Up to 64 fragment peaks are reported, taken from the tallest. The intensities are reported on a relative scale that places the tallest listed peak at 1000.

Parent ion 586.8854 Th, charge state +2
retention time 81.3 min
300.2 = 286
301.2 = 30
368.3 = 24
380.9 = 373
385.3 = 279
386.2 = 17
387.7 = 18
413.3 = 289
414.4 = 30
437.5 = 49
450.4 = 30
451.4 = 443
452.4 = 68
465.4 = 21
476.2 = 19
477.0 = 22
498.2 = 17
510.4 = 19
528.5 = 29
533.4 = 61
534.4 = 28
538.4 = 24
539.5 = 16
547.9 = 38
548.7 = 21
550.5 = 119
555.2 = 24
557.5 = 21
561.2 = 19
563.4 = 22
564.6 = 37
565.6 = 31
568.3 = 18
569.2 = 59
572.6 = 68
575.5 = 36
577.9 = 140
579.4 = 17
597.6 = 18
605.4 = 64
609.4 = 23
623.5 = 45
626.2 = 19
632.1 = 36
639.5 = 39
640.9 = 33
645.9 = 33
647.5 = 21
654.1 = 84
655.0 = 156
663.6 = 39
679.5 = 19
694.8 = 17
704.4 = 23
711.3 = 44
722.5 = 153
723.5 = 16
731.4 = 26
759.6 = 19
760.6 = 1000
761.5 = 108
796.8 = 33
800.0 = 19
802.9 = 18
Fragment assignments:
ion	m/z
y1 +K(tmtpro)	451.4
y2 +V	550.5
y3 +L	663.6
y4 +P	760.6
y4(2+)	380.9
b3 +ALD	300.2
b4 +I	413.3
b6 +PL	623.5
b7 +V	722.5
b6-H2O	605.4
a4	385.3
p-H2O(2+)	577.9
b4 iso1	414.4
y1 iso1	452.4
b7 iso1	723.5
y4 iso1	761.5
Sequence: ALDIPLVK(tmtpro) [confident]
PTMs: a TMTpro tag on K8
Elemental formula: C49[13C]7H98N10[15N]2O14
Matched intensity: 70%
Backbone bonds with an ion: 5 of 7
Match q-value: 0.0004
Protein match: Pre-mRNA-processing-splicing factor 8 (PRPF8, Q6P2Q9)
Organism: Homo sapiens
Precursor neutral mass: 1171.756 Da
Stretches of unproven order: A1-D3

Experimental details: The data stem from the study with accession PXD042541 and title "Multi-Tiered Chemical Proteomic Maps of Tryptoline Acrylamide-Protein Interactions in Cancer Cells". Species: Homo sapiens. Recorded for this sample: strain: Ramos; material: cells. Cleavage enzyme: trypsin. Fragmentation | CID. MS2 resolution: low (0.5 m/z tolerance).